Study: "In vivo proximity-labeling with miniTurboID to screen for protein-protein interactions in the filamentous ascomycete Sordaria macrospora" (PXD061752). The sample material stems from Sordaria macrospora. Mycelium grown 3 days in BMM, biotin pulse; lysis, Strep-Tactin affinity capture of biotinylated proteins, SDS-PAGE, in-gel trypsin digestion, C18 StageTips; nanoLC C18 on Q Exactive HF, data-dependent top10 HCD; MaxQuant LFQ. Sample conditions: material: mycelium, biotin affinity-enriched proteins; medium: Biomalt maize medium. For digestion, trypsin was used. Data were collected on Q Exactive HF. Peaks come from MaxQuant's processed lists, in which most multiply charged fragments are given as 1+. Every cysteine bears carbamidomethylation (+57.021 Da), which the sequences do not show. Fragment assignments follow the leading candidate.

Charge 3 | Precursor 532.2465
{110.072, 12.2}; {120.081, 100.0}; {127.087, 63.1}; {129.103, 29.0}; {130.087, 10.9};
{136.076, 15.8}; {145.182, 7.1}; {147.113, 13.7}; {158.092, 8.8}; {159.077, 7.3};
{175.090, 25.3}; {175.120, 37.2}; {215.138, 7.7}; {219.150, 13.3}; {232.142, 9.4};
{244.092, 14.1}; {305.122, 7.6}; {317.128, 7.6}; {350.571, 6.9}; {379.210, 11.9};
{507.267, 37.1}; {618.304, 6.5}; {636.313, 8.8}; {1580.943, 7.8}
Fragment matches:
175.120 y1+ +R
232.142 y2+ +G
379.210 y3+ +F
507.267 y4+ +Q
636.313 y5+ +E
317.128 b3+ +AMN
158.092 y1-NH3+
618.304 y5-H2O+
175.090 a2+
159.077 int. TG
215.138 int. LT
244.092 int. NE
120.081 imm F
Hits:
1. AMNELTGGNAEQFGR: high, 90%
Molecular formula: C65H103N21O24S
Theoretical neutral mass: 1593.7206 Da
Matched intensity: 60%
Backbone bonds with an ion: 6 of 14